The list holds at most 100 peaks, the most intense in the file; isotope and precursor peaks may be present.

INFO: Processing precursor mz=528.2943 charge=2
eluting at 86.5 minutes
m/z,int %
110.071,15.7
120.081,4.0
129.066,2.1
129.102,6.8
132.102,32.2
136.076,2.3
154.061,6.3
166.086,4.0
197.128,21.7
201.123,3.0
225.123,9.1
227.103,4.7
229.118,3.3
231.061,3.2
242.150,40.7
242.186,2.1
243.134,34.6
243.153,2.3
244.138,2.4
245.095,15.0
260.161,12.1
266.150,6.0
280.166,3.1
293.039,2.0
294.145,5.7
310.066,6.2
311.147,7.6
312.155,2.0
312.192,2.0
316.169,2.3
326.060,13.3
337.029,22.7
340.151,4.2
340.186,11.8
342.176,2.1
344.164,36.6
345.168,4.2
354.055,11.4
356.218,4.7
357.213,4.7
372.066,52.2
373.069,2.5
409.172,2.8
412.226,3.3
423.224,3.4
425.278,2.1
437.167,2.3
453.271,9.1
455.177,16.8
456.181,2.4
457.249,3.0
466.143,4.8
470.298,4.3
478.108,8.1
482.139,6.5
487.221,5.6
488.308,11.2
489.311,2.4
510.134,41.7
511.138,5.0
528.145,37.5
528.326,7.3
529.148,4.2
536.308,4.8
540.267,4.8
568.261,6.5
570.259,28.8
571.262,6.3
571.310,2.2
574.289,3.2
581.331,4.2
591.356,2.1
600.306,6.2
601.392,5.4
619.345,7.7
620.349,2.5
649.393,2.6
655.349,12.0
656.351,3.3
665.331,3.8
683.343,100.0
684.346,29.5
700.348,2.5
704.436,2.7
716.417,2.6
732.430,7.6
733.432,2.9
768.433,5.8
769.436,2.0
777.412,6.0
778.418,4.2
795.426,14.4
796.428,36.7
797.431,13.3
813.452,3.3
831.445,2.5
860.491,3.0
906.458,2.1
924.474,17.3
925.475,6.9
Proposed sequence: M(ox)PVPEILQL (firm)
Mods: oxidation on M1; Theoretical neutral mass: 1054.5733 Da; Share of listed intensity explained: 50%; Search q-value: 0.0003; Protein: Renalase (RNLS, Q5VYX0); Taxon: Homo sapiens
Labelled peaks: 132.102 -> y1 | 242.150 -> y2-18 | 243.134 -> y2-17 | 243.153 -> y2-18 isotope | 244.138 -> y2-17 isotope | 245.095 -> b2 | 260.161 -> y2 | 280.166 -> b3-64 | 316.169 -> a3 | 340.186 -> int(PEI) | 344.164 -> b3 | 345.168 -> b3 isotope | 356.218 -> y3-17 | 423.224 -> int(PVPE) | 453.271 -> int(PEIL) | 536.308 -> int(PVPEI) | 570.259 -> b5 | 571.262 -> b5 isotope | 581.331 -> int(PEILQ) | 619.345 -> b6-64 | 620.349 -> b6-64 isotope | 649.393 -> int(PVPEIL) | 655.349 -> a6 | 656.351 -> a6 isotope | 665.331 -> b6-18 | 683.343 -> b6 | 684.346 -> b6 isotope | 732.430 -> b7-64 | 733.432 -> b7-64 isotope | 768.433 -> a7 | 769.436 -> a7 isotope | 796.428 -> b7 | 797.431 -> b7 isotope | 860.491 -> b8-64

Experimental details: Derived from Homo sapiens. The sample: extract: HLA-I bound peptides (immunoprecipitation). Proteolytic digestion was not part of the sample preparation. Spectra were acquired by HCD fragmentation; the instrument was Orbitrap Fusion Lumos.